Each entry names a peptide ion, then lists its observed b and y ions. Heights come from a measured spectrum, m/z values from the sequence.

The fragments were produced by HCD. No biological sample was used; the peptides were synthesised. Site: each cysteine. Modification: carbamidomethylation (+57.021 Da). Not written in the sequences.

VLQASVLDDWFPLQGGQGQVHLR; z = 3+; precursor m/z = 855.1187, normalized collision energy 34
175.119 | 17 = y1
213.160 | 15 = b2
288.203 | 10 = y2
341.218 | 16 = b3
412.255 | 3 = b4
425.262 | 9 = y3
476.260 | 2 = y9^2
499.287 | 3 = b5
524.330 | 5 = y4
540.289 | 3 = y10^2
596.831 | 2 = y11^2
645.357 | 29 = y12^2
652.389 | 2 = y5
709.410 | 11 = y6
718.891 | 12 = y13^2
811.931 | 3 = y14^2
837.469 | 3 = y7
894.490 | 10 = y8
926.958 | 2 = y16^2
941.494 | 2 = b9
951.512 | 45 = y9
983.500 | 3 = y17^2
1033.034 | 2 = y18^2
1079.570 | 27 = y10
1192.655 | 10 = y11
1289.707 | 100 = y12
1436.776 | 16 = y13
1622.855 | 4 = y14
1852.909 | 2 = y16

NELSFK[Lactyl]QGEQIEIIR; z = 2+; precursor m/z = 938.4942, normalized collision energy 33
175.119 | 27 = y1
244.093 | 72 = b2
288.203 | 17 = y2
357.177 | 38 = b3
401.287 | 19 = y3
444.209 | 12 = b4
530.330 | 21 = y4
591.277 | 3 = b5
643.359 | 4 = y10^2
643.414 | 11 = y5
771.472 | 21 = y6
791.393 | 4 = b6
900.515 | 12 = y7
957.536 | 100 = y8
1085.595 | 87 = y9
1285.711 | 67 = y10
1432.779 | 45 = y11
1519.812 | 69 = y12
1632.896 | 9 = y13

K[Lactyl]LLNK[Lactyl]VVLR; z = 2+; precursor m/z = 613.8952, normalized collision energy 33
175.119 | 18 = y1
288.203 | 10 = y2
314.207 | 21 = b2
387.271 | 11 = y3
400.753 | 1 = y6^2
427.292 | 12 = b3
457.295 | 1 = y7^2
486.340 | 14 = y4
541.334 | 3 = b4
686.456 | 13 = y5
741.451 | 2 = b5
800.499 | 45 = y6
840.519 | 1 = b6
913.583 | 100 = y7
1026.667 | 25 = y8

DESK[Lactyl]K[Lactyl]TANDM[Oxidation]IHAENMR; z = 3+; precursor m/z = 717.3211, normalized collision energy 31
175.119 | 24 = y1
245.077 | 62 = b2
306.159 | 7 = y2
332.109 | 14 = b3
379.174 | 14 = y6^2
417.198 | 2 = b6^2
420.202 | 22 = y3
435.716 | 5 = y7^2
509.234 | 12 = y8^2
509.738 | 11 = b8^2
532.225 | 6 = b4
549.245 | 31 = y4
566.747 | 8 = y9^2
567.251 | 7 = b9^2
620.282 | 50 = y5
623.769 | 39 = y10^2
659.287 | 53 = y11^2
697.311 | 3 = b11^2
709.811 | 100 = y12^2
732.341 | 5 = b5
757.341 | 62 = y6
801.359 | 26 = b13^2
809.869 | 78 = y13^2
833.389 | 2 = b6
870.425 | 23 = y7
904.426 | 2 = b7
909.927 | 11 = y14^2
953.443 | 14 = y15^2
988.422 | 1 = b16^2
1017.460 | 5 = y8
1018.469 | 1 = b8
1132.487 | 7 = y9
1133.496 | 4 = b9
1246.530 | 8 = y10
1317.567 | 4 = y11
1418.615 | 5 = y12
1601.711 | 1 = b13
1618.731 | 1 = y13

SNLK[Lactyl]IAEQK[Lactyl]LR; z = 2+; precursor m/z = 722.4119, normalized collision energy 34
175.119 | 51 = y1
202.082 | 47 = b2
288.203 | 6 = y2
315.166 | 34 = b3
488.319 | 8 = y3
515.282 | 18 = b4
616.378 | 13 = y4
745.420 | 19 = y5
816.457 | 100 = y6
929.541 | 95 = y7
1129.658 | 41 = y8
1242.742 | 9 = y9

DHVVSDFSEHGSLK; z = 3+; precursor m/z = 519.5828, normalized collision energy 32
127.050 | 1 = b2^2
147.113 | 27 = y1
253.093 | 100 = b2
260.197 | 3 = y2
269.635 | 1 = b5^2
271.158 | 13 = y5^2
335.680 | 2 = y6^2
347.229 | 5 = y3
352.162 | 45 = b3
379.196 | 7 = y7^2
400.682 | 1 = b7^2
404.250 | 19 = y4
444.198 | 1 = b8^2
451.230 | 14 = b4
452.730 | 17 = y8^2
510.243 | 7 = y9^2
538.262 | 4 = b5
541.309 | 20 = y5
553.759 | 14 = y10^2
577.249 | 2 = b10^2
603.293 | 16 = y11^2
605.760 | 3 = b11^2
649.276 | 6 = b12^2
652.828 | 7 = y12^2
653.289 | 31 = b6
670.352 | 10 = y6
705.818 | 1 = b13^2
721.357 | 2 = y13^2
757.384 | 21 = y7
800.357 | 4 = b7
887.389 | 3 = b8
904.452 | 7 = y8
1016.432 | 1 = b9
1019.479 | 7 = y9
1106.511 | 19 = y10
1205.580 | 1 = y11
1297.544 | 1 = b12

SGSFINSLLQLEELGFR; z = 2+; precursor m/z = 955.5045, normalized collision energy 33
145.061 | 5 = b2
175.119 | 27 = y1
232.093 | 22 = b3
322.187 | 4 = y2
379.161 | 20 = b4
379.209 | 17 = y3
492.245 | 8 = b5
492.293 | 21 = y4
609.348 | 6 = y10^2
621.336 | 22 = y5
693.320 | 6 = b7
750.378 | 22 = y6
863.462 | 38 = y7
991.521 | 51 = y8
1104.605 | 92 = y9
1217.689 | 36 = y10
1289.674 | 3 = b12
1304.721 | 52 = y11
1418.764 | 100 = y12
1531.848 | 20 = y13